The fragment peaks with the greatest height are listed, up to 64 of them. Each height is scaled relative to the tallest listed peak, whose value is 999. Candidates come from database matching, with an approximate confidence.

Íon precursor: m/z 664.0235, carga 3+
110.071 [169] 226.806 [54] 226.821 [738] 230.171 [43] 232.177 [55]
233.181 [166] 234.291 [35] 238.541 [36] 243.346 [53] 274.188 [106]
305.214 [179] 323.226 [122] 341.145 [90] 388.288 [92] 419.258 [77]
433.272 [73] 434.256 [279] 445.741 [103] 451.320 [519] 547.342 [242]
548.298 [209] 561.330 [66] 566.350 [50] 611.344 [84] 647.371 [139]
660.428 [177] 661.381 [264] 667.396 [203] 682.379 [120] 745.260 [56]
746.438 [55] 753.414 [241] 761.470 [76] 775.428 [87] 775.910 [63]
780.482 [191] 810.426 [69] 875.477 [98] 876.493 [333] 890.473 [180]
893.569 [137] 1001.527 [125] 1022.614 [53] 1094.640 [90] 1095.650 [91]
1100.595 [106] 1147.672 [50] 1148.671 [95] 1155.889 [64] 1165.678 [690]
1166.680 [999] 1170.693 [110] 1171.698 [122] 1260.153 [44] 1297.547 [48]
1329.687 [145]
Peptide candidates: {"(+304.21)-NELPGGEVHAAWHLR": "secure, 99%"}
PTMs: a TMTpro tag on the N-terminus
Monoisotopic mass: 1989.0505 Da
Matched intensity: 23%
Bonds covered: 8 of 14
Measured neutral mass: 1989.049 Da
Residues whose order the peaks leave open: P4-E7, W12-R15
Explained peaks: 611.344: y4 | 682.379: y5 +A | 753.414: y6 +A | 890.473: y7 +H | 445.741: y7^2 | 1329.687: y12 | 419.258: b1 +(+304.21)-N | 548.298: b2 +E | 661.381: b3 +L | 1001.527: b7 | 1100.595: b8 +V | 341.145: int(PGGE) | 110.071: Imm-H | 305.214: intact tag

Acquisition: Peptides were produced with trypsin as the protease. The instrument used was Orbitrap Fusion Lumos.